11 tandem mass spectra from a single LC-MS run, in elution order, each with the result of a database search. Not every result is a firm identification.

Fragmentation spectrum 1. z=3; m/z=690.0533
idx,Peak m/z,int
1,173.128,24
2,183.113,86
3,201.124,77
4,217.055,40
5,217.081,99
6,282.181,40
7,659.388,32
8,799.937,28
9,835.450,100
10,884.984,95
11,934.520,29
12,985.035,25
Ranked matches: {"VTVVATGVRPDKADQVSGIR": 0.90}
Bonds covered: 6 of 19
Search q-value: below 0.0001
Observed mass: 2067.138 Da
Explained peaks: 659.388: y6 | 799.937: y15^2 | 835.450: y16^2 | 884.984: y17^2 | 934.520: y18^2 | 985.035: y19^2 | 201.124: b2 | 183.113: b2-18 | 282.181: b3-18 | 173.128: a2

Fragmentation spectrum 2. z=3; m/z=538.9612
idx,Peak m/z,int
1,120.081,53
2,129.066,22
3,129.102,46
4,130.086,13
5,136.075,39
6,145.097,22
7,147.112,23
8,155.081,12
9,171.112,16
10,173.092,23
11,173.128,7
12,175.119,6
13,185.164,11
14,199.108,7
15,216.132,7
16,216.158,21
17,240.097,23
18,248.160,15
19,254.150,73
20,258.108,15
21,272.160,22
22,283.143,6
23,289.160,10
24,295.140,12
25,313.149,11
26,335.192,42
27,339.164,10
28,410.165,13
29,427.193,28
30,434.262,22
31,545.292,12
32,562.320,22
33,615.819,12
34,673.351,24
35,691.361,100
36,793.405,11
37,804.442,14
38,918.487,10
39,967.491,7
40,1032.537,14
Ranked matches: {"ATVLPTNNIEQVSTK": 0.99}
Bonds covered: 12 of 14
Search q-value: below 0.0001
Observed mass: 1613.862 Da
Explained peaks: 147.112: y1 | 248.160: y2 | 335.192: y3 | 434.262: y4 | 562.320: y5 | 691.361: y6 | 804.442: y7 | 918.487: y8 | 1032.537: y9 | 615.819: y11^2 | 173.092: b2 | 272.160: b3 | 129.102: y1-18 | 130.086: y1-17 | 545.292: y5-17 | 673.351: y6-18 | 155.081: b2-18 | 254.150: b3-18 | 145.097: a2 | 171.112: int(PT-28) | 199.108: int(PT) | 240.097: int(EQ-18) | 258.108: int(EQ) | 295.140: int(PTN-18) | 313.149: int(PTN) | 427.193: int(PTNN)

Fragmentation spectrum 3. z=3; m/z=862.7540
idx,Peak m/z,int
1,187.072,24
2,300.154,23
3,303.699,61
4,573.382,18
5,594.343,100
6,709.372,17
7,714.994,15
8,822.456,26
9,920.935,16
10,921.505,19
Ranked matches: {"EGLMTTIHAYTGDQM(+15.99)VLDGPHRK": 0.85, "anything else": 0.15}
Bonds covered: 6 of 22
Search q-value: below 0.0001
Observed mass: 2585.240 Da
Explained peaks: 594.343: y5 | 709.372: y6 | 822.456: y7 | 920.935: y16^2 | 187.072: b2 | 300.154: b3

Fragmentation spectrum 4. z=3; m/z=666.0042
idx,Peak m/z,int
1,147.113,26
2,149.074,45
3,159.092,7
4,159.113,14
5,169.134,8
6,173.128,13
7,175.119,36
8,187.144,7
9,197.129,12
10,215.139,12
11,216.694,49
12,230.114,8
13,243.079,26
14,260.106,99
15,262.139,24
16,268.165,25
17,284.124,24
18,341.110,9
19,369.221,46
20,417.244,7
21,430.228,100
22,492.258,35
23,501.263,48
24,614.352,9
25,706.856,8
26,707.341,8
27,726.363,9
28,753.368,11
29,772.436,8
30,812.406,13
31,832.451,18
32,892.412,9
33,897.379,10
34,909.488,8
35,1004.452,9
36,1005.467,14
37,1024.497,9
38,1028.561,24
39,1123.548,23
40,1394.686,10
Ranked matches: {"MQITQGMDGHGILIAPADK": 0.90}
Bonds covered: 8 of 18
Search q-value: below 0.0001
Observed mass: 1994.991 Da
Explained peaks: 147.113: y1 | 262.139: y2 | 430.228: y4 | 501.263: y5 | 614.352: y6 | 1394.686: y14 | 812.406: y16^2 | 260.106: b2 | 753.368: y15-17^2 | 243.079: b2-17 | 187.144: int(IT-28) | 197.129: int(IT-18) | 215.139: int(IT) | 230.114: int(TQ) | 284.124: int(PAD)

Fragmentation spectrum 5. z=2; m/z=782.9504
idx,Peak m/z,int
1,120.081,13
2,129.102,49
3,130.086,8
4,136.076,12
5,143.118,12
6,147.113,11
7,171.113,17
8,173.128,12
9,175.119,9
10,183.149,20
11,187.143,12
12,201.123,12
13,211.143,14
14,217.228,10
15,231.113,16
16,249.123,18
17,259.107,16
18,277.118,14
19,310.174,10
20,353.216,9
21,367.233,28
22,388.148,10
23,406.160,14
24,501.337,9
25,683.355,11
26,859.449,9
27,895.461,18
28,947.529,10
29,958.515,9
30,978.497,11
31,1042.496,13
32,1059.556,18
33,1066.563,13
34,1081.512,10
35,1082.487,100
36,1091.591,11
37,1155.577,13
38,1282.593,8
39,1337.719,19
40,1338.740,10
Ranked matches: {"KVASISDLQSILYK": 0.90}
Bonds covered: 4 of 13
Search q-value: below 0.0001
Observed mass: 1563.886 Da
Explained peaks: 147.113: y1 | 310.174: y2 | 1066.563: y9 | 1337.719: y12 | 129.102: y1-18 | 130.086: y1-17 | 211.143: b2-17 | 136.076: imm Y

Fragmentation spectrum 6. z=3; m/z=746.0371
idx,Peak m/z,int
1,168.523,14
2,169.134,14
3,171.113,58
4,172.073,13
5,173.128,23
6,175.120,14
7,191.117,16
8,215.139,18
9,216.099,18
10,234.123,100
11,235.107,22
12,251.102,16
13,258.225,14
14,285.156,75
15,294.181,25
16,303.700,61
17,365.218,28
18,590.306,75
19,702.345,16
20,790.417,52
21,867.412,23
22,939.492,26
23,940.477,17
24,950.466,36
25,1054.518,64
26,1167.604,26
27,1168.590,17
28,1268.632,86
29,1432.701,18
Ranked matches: {"GINFASTNYTIDMDKTVAFK": 0.90}
Bonds covered: 8 of 19
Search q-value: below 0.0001
Observed mass: 2235.089 Da
Explained peaks: 294.181: y2 | 365.218: y3 | 939.492: y8 | 1054.518: y9 | 1167.604: y10 | 867.412: y15^2 | 171.113: b2 | 285.156: b3 | 215.139: int(TI) | 216.099: int(TN)

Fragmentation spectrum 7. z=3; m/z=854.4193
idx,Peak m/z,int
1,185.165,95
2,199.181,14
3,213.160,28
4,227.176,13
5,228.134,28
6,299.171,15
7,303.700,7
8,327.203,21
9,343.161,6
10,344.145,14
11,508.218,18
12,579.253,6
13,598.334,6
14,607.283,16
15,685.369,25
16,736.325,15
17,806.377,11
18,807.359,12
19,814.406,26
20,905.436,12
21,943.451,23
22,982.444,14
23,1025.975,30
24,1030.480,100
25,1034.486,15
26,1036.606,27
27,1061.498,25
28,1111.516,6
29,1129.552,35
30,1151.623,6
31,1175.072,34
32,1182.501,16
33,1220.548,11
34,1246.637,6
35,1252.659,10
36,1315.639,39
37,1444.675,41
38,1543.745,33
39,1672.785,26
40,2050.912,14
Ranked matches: {"VIGGIAPSGHEVEWVSEESYFLR": 0.90}
Bonds covered: 15 of 22
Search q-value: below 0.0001
Observed mass: 2560.236 Da
Explained peaks: 598.334: y4 | 685.369: y5 | 814.406: y6 | 943.451: y7 | 1030.480: y8 | 1129.552: y9 | 1315.639: y10 | 1444.675: y11 | 1543.745: y12 | 1672.785: y13 | 905.436: y14^2 | 1025.975: y17^2 | 1061.498: y18^2 | 1175.072: y21^2 | 213.160: b2 | 327.203: b4 | 1246.637: b13 | 185.165: a2 | 228.134: int(IGG) | 299.171: int(GGIA) | 508.218: int(PSGHE) | 607.283: int(PSGHEV)

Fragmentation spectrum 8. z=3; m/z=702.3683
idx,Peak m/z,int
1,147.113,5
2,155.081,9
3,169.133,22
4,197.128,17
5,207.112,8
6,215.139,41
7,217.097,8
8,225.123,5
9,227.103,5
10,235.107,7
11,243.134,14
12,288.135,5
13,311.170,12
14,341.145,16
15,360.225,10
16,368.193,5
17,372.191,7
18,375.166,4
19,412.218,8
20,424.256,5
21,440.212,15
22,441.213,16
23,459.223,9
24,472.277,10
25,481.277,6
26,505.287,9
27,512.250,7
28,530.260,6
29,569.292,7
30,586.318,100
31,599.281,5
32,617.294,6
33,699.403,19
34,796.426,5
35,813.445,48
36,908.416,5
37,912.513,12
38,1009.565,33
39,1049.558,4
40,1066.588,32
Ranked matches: {"EIFSASFGSLGPVNLPENVK": 0.90}
Bonds covered: 9 of 19
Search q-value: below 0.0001
Observed mass: 2104.083 Da
Explained peaks: 147.113: y1 | 360.225: y3 | 586.318: y5 | 699.403: y6 | 813.445: y7 | 912.513: y8 | 1009.565: y9 | 505.287: y9^2 | 1066.588: y10 | 243.134: b2 | 569.292: y5-17 | 796.426: y7-17 | 1049.558: y10-17 | 225.123: b2-18 | 372.191: b3-18 | 459.223: b4-18 | 530.260: b5-18 | 617.294: b6-18 | 908.416: b9-18 | 215.139: a2 | 155.081: int(GP) | 169.133: int(PV-28) | 197.128: int(PV) | 207.112: int(FS-28) | 217.097: int(FS-18) | 227.103: int(PE) | 235.107: int(FS) | 311.170: int(PVN) | 341.145: int(PEN) | 368.193: int(GPVN) | 424.256: int(PVNL) | 440.212: int(PENV)

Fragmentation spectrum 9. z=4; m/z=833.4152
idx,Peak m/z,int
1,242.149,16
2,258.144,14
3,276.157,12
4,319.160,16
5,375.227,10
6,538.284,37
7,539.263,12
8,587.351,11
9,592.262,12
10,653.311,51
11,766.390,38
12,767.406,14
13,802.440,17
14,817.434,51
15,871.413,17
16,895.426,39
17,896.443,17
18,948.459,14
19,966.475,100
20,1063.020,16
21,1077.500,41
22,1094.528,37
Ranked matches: {"ISSAEFWIEHLKPENIDNLQAEIDYVEK": 0.90}
Bonds covered: 8 of 27
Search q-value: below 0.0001
Observed mass: 3329.632 Da
Explained peaks: 276.157: y2 | 375.227: y3 | 538.284: y4 | 653.311: y5 | 766.390: y6 | 895.426: y7 | 966.475: y8 | 1094.528: y9 | 258.144: y2-18 | 948.459: y8-18 | 1077.500: y9-17 | 539.263: y9-17^2 | 242.149: int(LQ)

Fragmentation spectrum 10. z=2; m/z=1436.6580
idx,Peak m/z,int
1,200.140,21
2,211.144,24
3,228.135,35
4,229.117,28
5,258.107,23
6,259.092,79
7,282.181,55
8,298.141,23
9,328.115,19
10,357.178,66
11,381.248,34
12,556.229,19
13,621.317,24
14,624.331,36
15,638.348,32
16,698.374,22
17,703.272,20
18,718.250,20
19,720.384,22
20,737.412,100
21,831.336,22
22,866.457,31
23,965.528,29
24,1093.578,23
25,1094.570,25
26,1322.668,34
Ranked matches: {"NLEPLAVNEIEVIEDSEEQEDTVEE": 0.60, "anything else": 0.40}
Observed mass: 2871.301 Da
Explained peaks: 228.135: b2 | 357.178: b3 | 638.348: b6 | 737.412: b7 | 1093.578: b10 | 259.092: y2-18 | 703.272: y6-18 | 831.336: y7-18 | 621.317: b6-17 | 720.384: b7-17 | 200.140: a2 | 211.144: int(PL) | 229.117: int(EV) | 258.107: int(EQ) | 282.181: int(PLA) | 381.248: int(PLAV) | 624.331: int(PLAVNE)

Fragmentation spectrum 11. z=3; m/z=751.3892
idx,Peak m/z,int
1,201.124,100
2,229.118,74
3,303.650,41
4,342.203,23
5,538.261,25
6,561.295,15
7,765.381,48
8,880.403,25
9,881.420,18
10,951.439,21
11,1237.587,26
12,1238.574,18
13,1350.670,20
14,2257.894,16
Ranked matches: {"DIIAYLNVIANTADNISFER": 0.90}
Bonds covered: 8 of 19
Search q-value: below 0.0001
Observed mass: 2251.146 Da
Explained peaks: 538.261: y4 | 765.381: y6 | 880.403: y7 | 951.439: y8 | 1237.587: y11 | 1350.670: y12 | 229.118: b2 | 342.203: b3 | 201.124: a2

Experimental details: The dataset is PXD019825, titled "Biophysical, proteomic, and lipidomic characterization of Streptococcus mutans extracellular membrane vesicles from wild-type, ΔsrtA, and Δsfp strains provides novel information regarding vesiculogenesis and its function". The sample analysed here came from Streptococcus mutans serotype C. Enzymatic digestion was performed using trypsin. MS used: Q Exactive HF.